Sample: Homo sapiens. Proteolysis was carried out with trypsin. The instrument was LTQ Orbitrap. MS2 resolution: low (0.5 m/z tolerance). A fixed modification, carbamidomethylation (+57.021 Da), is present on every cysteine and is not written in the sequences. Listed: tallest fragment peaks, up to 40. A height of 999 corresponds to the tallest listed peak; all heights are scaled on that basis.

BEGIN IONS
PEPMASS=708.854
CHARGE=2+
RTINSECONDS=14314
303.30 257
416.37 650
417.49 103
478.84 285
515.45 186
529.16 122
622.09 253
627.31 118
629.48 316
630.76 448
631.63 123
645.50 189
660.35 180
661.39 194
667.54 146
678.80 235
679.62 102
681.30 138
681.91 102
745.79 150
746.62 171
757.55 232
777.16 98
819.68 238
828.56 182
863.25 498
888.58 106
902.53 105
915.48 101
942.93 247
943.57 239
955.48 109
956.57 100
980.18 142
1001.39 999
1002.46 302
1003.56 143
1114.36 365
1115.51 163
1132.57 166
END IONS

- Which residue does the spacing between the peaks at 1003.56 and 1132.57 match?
  The spacing comes out at 129.01. That corresponds to glutamate (E), residue mass 129.04.

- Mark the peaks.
  y2 303.30; y3 416.37; y4 515.45; y5 629.48; y6 757.55; y7 888.58; y8 1003.56; y9 1132.57; y10(2+) 630.76; b5 660.35; b7 902.53; b8 1001.39; y3 iso1 417.49; b8 iso1 1002.46

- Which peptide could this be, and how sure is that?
  (carb)-LQEDMQNVLQR (prob. 0.90)

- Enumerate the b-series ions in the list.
  b5, b7 and b8.

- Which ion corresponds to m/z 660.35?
  Identity of m/z 660.35: b5 - the first 5 residues (LQEDM), charge 1+.

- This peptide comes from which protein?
  Acyl-CoA-binding domain-containing protein 5 (ACBD5, Q5T8D3), residues 456 to 466.

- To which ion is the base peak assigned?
  It is b8 at m/z 1001.39: the first 8 residues (LQEDMQNV), charge 1+.